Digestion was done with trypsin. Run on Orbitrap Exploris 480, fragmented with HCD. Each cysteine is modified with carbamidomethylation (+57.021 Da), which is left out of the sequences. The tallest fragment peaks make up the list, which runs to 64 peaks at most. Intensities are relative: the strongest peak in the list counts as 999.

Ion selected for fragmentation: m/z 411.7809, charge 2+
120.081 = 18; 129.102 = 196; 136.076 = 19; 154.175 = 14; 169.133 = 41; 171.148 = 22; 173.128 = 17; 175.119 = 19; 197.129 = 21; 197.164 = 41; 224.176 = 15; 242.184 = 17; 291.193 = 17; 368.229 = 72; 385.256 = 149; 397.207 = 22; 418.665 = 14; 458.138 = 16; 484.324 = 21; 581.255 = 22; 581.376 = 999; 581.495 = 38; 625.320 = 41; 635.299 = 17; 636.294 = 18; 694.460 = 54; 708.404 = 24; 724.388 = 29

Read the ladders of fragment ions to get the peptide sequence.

Precursor (2+) at m/z 411.7809: neutral mass 821.547 Da.

y ions, from the C-terminus, starting at water plus a proton (19.018):
y1 175.119: +156.101 = R
y3 385.256: +210.137 = possibly L/I + P (order not shown)
y4 484.324: +99.068 = V
y5 581.376: +97.052 = P
y6 694.460: +113.084 = L/I
Delta (MH+ - last y): 128.09 = K

Partial sequence: KLPV<gap 210.137>R. Each L may be isoleucine.

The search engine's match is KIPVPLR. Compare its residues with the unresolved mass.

PL accounts for the 210.137 gap (calc. 210.137).
The peptide's calculated mass is 821.549 Da.

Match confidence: 0.99
Labelled peaks:
169.133  internal-PV-CO
175.119  y1
197.129  internal-PV
224.176  b2-H2O
242.184  b2
291.193  y5²⁺
368.229  y3-NH3
385.256  y3
484.324  y4
581.376  y5
694.460  y6